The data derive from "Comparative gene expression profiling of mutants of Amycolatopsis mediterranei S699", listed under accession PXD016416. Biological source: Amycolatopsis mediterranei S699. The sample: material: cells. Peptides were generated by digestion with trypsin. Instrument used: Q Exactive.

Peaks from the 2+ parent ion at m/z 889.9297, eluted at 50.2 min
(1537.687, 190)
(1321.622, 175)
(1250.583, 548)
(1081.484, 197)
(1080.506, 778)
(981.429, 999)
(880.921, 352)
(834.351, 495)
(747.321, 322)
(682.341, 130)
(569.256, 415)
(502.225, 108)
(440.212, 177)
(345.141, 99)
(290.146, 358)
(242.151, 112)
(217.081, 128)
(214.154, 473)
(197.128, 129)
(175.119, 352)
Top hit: QLSEAGLVFSGTSPDDR
Reliability: confident
Alternatives: none
Mods: none | Elemental formula: C75H119N21O29 | Theoretical neutral mass: 1777.8483 Da | Backbone bonds with an ion: 10 of 16 | Protein: CTP synthase (pyrG, A0A9R0P1N3) | Position in protein: 445-461 | Neutral mass: 1777.845 Da | Residues whose order the peaks leave open: Q1-L2, S3-E4, G6-L7, G11-S13, P14-D15
Assigned peaks: 981.43 -> y9, 1080.51 -> y10, 1250.58 -> y12, 834.35 -> y8, 214.15 -> a2, 569.26 -> b6-NH3, 290.15 -> y2, 175.12 -> y1, 880.92 -> precursor-H2O^2, 747.32 -> y7, 1537.69 -> y15, 440.21 -> b4-H2O, 1321.62 -> y13, 682.34 -> b7-NH3, 217.08 -> int. SE, 242.15 -> b2, 502.23 -> y4, 345.14 -> int. SEAG